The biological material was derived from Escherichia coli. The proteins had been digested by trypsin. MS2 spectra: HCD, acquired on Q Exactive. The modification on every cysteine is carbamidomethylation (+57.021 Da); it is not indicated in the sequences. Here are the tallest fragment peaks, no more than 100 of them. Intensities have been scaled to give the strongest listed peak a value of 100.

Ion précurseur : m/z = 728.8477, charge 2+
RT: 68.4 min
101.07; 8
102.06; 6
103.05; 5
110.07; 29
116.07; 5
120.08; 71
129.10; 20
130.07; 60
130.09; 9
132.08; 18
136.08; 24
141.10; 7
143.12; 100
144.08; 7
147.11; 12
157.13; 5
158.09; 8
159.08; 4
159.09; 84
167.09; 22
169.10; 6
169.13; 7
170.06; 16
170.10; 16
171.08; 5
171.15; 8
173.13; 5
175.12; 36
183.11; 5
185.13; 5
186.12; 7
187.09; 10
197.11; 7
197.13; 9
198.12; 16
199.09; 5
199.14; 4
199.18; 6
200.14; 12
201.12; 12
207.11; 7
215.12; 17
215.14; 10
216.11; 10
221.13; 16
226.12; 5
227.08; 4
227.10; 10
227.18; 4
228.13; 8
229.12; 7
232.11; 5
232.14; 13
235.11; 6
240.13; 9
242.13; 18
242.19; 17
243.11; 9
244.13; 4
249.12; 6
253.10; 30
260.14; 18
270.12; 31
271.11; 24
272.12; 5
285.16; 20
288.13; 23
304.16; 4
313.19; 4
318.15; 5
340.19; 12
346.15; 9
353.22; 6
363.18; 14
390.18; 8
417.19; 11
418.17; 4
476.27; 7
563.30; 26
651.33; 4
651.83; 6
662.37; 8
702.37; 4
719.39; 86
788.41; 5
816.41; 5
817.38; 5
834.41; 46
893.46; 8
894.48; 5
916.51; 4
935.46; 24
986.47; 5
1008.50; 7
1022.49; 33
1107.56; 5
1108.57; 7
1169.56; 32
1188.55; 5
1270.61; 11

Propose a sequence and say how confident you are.
WTFSTN(deam)GVSIMGR
Match confidence: 99%

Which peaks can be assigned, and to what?
120.08 = imm(F), 158.09 = y1-NH3, 159.09 = imm(W), 173.13 = internal SI-CO, 175.12 = y1, 183.11 = internal SI-H2O, 201.12 = internal SI, 207.11 = internal FS-CO, 221.13 = internal TF-CO, 226.12 = internal GVS-H2O, 232.14 = y2, 235.11 = internal FS, 244.13 = internal GVS, 249.12 = internal TF, 260.14 = a2, 270.12 = b2-H2O, 272.12 = internal N(deam)GV, 288.13 = b2, 346.15 = y3-NH3, 363.18 = y3, 417.19 = b3-H2O, 476.27 = y4, 563.30 = y5, 662.37 = y6, 702.37 = y7-NH3, 719.39 = y7, 816.41 = y8-H2O, 817.38 = y8-NH3, 834.41 = y8, 935.46 = y9, 1022.49 = y10, 1169.56 = y11, 1270.61 = y12

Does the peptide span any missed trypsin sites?
The peptide contains none.